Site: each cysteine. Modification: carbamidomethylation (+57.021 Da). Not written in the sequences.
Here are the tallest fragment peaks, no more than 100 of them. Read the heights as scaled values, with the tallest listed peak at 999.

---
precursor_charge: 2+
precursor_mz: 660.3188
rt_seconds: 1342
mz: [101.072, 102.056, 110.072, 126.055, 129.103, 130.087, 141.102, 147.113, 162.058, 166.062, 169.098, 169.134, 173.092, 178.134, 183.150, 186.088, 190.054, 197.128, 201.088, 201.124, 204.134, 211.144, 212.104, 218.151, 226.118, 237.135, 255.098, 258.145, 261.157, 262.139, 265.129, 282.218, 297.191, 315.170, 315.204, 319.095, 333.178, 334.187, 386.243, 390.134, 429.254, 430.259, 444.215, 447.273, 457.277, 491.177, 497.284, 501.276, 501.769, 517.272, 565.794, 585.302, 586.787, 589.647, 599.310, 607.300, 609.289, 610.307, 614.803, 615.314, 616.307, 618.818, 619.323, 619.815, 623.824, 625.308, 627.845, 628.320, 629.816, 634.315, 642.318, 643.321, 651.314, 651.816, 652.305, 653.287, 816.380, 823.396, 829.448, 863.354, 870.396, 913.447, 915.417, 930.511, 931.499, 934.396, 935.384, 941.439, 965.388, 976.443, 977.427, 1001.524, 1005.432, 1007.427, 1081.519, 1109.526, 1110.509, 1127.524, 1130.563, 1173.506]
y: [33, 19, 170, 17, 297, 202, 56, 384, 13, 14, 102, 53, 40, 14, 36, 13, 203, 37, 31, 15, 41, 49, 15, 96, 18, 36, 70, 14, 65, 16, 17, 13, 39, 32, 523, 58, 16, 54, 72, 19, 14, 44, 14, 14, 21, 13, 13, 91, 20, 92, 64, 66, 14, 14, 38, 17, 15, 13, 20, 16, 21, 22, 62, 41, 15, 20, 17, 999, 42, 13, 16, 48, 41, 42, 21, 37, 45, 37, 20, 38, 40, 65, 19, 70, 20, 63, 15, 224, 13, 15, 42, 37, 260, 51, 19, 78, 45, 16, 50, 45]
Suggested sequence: [Acetyl]-M[Oxidation]EATSREAAPAK
Probability correct: 99%
Elemental formula: C53H90N16O21S
Share of listed intensity explained: 66%
Species: Homo sapiens
Order not fixed by the main ion series: S5-E7
Labelled peaks: y1 (147.113), y2 (218.151), y3 (315.204), y4 (386.243), y5 (457.277), y8 (829.448), y9 (930.511), y10 (1001.524), y10 2+ (501.276), y11 (1130.563), y11 2+ (565.794), b1 (190.054), b2 (319.095), b3 (390.134), b4 (491.177), b7 (863.354), b8 (934.396), b9 (1005.432), b11 (1173.506), y1-H2O (129.103), y1-NH3 (130.087), y2-NH3 (201.124), y3-H2O (297.191), b2-CH4SO (255.098), b8-CH4SO (870.396), b9-CH4SO (941.439), b11-CH4SO (1109.526), a1 (162.058), parent-CH4SO 2+ (628.320), parent-H2O 2+ (651.314), parent-NH3 2+ (651.816), imm(E) (102.056)

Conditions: The sample is from Homo sapiens. Sample details: method: Q Exactive, LC-MS/MS. Fragmentation type: HCD.